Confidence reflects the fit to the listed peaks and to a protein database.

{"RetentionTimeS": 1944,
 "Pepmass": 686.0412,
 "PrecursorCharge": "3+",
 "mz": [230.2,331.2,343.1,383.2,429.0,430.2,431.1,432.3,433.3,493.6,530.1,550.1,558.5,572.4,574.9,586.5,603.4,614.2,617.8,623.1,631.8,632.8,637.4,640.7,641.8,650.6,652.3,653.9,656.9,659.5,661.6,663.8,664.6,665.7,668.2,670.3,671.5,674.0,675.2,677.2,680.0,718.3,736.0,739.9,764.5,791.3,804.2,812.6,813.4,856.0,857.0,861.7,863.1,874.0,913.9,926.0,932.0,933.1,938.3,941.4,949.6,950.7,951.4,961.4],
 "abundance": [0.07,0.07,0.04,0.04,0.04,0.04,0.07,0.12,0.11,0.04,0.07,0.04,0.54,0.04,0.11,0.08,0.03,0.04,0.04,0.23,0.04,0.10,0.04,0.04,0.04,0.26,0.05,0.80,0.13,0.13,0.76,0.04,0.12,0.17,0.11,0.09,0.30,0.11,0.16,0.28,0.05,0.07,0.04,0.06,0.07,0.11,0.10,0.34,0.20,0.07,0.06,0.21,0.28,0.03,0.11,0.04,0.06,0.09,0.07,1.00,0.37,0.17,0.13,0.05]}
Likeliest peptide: [+229.1629]-TTPGPEEGPSQK[+229.1629]VDR 99%
Mods: a TMT 6/10/11-plex tag on the N-terminus and a TMT 6/10/11-plex tag on K12
Chemical formula: C82[13C]8H148N22[15N]2O30
Intensity explained: 30%
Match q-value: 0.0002
From protein: Proline-rich protein 14 (PRR14, Q9BWN1)
Position in protein: 133-147
What each peak is: y7++ at 530.1, y8++ at 558.5, y9++ at 623.1, y11++ at 736.0, y12++ at 764.5, b1 at 331.2, b2 at 432.3, b4 at 586.5, b6 at 812.6, y13-H2O++ at 804.2, b7 or b14++ at 941.4, b6 iso1 at 813.4

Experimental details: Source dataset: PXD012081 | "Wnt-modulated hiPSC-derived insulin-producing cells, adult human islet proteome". Material from Homo sapiens was analysed. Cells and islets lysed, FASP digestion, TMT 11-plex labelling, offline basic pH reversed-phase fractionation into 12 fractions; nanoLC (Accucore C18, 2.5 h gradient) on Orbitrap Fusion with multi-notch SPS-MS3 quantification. Experimental condition: run type: fraction series; material: hiPSC-derived pancreatic endocrine cells and adult pancreatic islets (mixed in TMT pool); extract: basic pH reversed-phase peptide fraction. Enzyme: trypsin. Mass spectrometer Orbitrap Fusion, fragmentation CID. Fragment tolerance: 0.5 m/z.